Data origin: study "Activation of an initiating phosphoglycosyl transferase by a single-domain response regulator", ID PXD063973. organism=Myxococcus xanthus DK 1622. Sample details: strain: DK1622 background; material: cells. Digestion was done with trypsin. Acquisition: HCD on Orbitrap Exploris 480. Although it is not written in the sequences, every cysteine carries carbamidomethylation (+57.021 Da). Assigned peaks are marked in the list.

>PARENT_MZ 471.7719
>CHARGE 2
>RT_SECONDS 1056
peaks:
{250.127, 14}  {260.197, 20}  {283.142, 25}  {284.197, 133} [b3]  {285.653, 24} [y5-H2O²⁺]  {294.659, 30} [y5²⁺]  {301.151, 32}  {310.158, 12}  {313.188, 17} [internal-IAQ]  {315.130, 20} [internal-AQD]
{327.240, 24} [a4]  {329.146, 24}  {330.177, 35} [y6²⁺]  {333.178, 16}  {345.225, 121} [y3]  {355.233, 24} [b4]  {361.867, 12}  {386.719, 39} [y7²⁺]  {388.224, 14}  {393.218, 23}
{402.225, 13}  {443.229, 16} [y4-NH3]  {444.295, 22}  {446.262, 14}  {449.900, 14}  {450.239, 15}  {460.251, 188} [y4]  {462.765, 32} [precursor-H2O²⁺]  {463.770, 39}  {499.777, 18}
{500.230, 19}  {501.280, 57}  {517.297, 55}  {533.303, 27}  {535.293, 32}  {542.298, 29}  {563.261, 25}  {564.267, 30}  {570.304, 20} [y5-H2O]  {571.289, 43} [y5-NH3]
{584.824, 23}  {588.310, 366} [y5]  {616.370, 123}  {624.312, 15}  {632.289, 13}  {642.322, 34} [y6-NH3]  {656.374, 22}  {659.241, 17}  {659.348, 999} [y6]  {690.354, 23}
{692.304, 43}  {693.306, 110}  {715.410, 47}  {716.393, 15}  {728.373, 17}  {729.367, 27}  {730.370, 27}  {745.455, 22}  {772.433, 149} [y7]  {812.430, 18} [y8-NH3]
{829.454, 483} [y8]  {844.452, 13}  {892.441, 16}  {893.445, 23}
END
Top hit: LGIAQDVAR (prob. 99%)
Theoretical neutral mass: 941.5294 Da
Mass error: -0.2 ppm
Intensity explained: 70%
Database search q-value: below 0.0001
From protein: DNA polymerase I (polA, Q1D7R1)
Location: 757-765
Taxon: Myxococcus xanthus
Observed mass: 941.529 Da
Residues the ladder does not order: V7-R9
Apparently also in the isolation window: DGGVVALDAK (2+, m/z 472.75): b4 329.146, y3 333.178, y4 446.262, y5 517.297, y6 616.370